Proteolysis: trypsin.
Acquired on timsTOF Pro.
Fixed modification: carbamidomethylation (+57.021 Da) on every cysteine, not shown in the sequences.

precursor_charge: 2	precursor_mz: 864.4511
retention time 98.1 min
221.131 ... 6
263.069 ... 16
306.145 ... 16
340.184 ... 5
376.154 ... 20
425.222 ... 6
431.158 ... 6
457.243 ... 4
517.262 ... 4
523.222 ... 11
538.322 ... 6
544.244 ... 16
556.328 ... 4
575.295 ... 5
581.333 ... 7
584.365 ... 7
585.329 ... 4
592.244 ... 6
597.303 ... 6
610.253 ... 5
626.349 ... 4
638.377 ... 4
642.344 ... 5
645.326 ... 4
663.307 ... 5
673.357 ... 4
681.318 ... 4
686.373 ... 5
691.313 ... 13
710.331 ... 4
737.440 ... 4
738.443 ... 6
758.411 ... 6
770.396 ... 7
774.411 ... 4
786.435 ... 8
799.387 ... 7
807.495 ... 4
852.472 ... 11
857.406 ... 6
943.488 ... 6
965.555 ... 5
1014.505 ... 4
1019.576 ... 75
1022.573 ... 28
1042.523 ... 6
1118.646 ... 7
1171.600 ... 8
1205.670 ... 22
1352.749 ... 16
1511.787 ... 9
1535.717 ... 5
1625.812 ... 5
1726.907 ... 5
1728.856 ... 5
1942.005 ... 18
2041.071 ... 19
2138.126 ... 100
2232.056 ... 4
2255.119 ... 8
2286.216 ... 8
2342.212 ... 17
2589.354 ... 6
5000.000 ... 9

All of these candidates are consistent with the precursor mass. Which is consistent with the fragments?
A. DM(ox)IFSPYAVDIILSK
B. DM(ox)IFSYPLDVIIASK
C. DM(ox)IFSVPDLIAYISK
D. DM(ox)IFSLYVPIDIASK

C.

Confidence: very strong, 99%
Matched peaks: 263.07 is b(2) | 376.15 is b(3) | 523.22 is b(4) | 581.33 is y(5) | 592.24 is b(5)-H2O | 610.25 is b(5) | 645.33 is b(6)-CH4SO | 673.36 is int. PDLIAY | 691.31 is b(6)-H2O | 807.50 is y(7) | 857.41 is b(8)-CH4SO | 1019.58 is y(9) | 1118.65 is y(10) | 1205.67 is y(11) | 1352.75 is y(12)